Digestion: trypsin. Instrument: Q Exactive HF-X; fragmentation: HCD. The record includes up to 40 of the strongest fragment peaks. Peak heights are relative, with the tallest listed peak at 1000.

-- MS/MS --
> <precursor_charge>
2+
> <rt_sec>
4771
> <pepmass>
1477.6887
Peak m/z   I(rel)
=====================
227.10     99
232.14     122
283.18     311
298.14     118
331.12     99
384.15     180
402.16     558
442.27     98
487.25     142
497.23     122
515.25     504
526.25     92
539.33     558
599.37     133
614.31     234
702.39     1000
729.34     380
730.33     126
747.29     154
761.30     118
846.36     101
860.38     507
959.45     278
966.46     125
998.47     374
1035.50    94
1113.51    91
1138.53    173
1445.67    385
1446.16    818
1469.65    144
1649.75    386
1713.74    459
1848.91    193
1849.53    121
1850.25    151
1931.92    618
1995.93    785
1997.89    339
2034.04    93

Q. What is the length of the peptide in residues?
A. 28 residues long.

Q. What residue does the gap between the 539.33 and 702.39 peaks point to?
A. The residue mass of tyrosine (Y) is 163.06, which matches the gap of 163.06.

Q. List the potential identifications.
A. SGDAAIVDMVPGKPM[Oxidation]CVESFSDYPPLGR
Probability: 99%

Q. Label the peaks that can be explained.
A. {"y6+": 702.39, "y18+": 1995.93, "y18-CH4SO+": 1931.92, "b5+": 402.16, "y5+": 539.33, "b9+": 860.38, "b6+": 515.25, "y15+": 1713.74, "y15-CH4SO+": 1649.75, "b8+": 729.34, "y18++": 998.47, "int PGK": 283.18, "b10+": 959.45, "b7+": 614.31, "b5-H2O+": 384.15, "y10+": 1138.53, "y13+": 1469.65, "a6+": 487.25, "y2+": 232.14, "b6-H2O+": 497.23, "b4+": 331.12, "y4+": 442.27, "b12+": 1113.51}

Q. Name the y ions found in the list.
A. y2, y4, y5, y6, y10, y13, y15 and y18.

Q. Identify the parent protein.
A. Elongation factor 1-alpha 1 (EEF1A1, P68104), residues 396 to 423; number of other genes with the same peptide: 1.

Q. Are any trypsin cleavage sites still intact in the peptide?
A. No.

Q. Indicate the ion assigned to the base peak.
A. The peak at m/z 702.39 is y6+: the last 6 residues (YPPLGR), charge 1+.